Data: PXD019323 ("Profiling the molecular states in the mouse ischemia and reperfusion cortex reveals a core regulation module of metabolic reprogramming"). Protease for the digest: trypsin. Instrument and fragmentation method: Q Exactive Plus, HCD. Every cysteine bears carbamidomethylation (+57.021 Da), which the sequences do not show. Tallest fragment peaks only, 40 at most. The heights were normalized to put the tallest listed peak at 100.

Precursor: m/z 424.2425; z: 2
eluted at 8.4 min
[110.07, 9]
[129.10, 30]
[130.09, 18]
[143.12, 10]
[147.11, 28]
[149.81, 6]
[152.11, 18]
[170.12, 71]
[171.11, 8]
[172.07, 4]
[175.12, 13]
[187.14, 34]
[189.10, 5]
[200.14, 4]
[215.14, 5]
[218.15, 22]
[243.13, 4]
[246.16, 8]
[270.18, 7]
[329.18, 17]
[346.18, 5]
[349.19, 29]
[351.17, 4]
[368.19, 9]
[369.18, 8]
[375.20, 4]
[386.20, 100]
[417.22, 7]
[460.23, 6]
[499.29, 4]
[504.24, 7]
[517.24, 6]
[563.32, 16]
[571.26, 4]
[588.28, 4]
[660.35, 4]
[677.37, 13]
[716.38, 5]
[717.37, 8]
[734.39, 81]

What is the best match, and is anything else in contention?
IGNK[hydroxyisobutyryl]MAK (confidence 90%)

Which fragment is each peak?
y_1 147.11
y_2 218.15
y_3 349.19
y_4 563.32
y_5 677.37
y_6 734.39
b_2 171.11
b_4 499.29
y_1-H2O 129.10
y_1-NH3 130.09
y_2-H2O 200.14
y_6-NH3 717.37
a_2 143.12
int. GNK[hydroxyisobutyryl] 386.20
int. K[hydroxyisobutyryl]MA 417.22
int. NK[hydroxyisobutyryl]M 460.23
int. GNK[hydroxyisobutyryl]M 517.24

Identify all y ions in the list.
y1, y2, y3, y4, y5 and y6.

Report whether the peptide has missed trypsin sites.
None present.

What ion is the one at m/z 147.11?
m/z 147.11, ion y_1, the last residue (K), charge 1+.

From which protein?
Septin-11 (Septin11, Q8C1B7), residues 245 to 251.